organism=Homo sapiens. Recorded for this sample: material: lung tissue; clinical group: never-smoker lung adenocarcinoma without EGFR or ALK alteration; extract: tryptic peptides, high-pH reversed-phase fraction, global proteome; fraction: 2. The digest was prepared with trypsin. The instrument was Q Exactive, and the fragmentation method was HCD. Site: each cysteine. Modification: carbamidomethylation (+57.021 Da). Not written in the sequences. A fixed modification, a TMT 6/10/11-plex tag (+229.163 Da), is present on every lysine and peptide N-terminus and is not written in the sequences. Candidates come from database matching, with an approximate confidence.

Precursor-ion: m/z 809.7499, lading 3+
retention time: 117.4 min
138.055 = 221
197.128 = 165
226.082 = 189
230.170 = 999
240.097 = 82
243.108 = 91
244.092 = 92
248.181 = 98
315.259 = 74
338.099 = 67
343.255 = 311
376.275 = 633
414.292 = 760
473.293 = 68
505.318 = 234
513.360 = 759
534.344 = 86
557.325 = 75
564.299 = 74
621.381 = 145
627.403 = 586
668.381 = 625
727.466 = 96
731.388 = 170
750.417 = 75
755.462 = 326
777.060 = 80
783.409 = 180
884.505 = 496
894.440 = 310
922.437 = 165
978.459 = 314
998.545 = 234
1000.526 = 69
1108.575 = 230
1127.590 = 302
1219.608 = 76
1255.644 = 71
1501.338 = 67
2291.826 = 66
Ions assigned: 376.275 y1 +K; 505.318 y2 +E; 668.381 y3 +Y; 783.409 y4 +D; 343.255 b1 +L; 414.292 b2 +A; 513.360 b3 +V; 627.403 b4 +N; 755.462 b5 +Q; 884.505 b6 +E; 998.545 b7 +N; 1127.590 b8 +E; 1255.644 b9 +Q; 894.440 y5-18; 1108.575 y7-64; 315.259 a1; 727.466 a5; 226.082 EN-18 internal; 243.108 NQ internal; 244.092 EN internal; 230.170 intact tag
Peptide: LAVNQENEQLM[+15.9949]EDYEK [high]
Formula: C98[13C]8H169N23[15N]2O37S | Calculated mass: 2426.2041 Da | Intensity explained: 78% | Bonds covered: 13 of 15 | From protein: Alpha-actinin-1 (ACTN1, P12814) | Location: 266-281 | Species: Homo sapiens | Termini: one end was not made by the enzyme